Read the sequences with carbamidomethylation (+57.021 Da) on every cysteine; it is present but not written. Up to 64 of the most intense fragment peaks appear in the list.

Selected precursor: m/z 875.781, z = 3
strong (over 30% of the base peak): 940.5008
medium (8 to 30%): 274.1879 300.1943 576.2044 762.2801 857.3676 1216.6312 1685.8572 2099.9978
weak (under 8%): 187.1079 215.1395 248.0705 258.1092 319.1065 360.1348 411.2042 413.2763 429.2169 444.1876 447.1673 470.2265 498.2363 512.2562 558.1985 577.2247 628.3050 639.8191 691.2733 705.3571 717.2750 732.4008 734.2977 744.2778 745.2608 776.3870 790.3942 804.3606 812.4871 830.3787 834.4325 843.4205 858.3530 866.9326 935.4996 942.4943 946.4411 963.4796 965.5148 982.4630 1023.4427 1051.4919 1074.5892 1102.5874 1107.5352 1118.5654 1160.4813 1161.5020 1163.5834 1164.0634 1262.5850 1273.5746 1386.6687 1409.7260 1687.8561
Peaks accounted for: y7 (940.50), y12 (1409.73), y12^2+ (705.36), y16^2+ (946.44), y18 (2100.00), y20^2+ (1163.58), b2 (187.11), b3 (300.19), b4 (413.28), b9 (965.51), b10 (1102.59), b11 (1216.63), b16 (1685.86), b16^2+ (843.42), b16-18^2+ (834.43), a10 (1074.59), internal EQ (258.11), internal EQW (444.19), internal PTGVD (470.23)
Best match: SVILLHACAHNPTGVDPRPEQWK (fairly high, 90%)
Modified residues: only the fixed ones | Elemental formula: C116H181N35O33S | Calculated mass: 2624.3282 Da

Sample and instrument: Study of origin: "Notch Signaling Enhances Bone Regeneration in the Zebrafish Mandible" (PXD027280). The biological source of the sample is Danio rerio. Recorded for this sample: material: regenerating mandible tissue. Proteins were cut into peptides with trypsin. Analysis was carried out on Q Exactive HF. Fragment peaks have been charge-reduced to 1+ wherever their charge could be determined.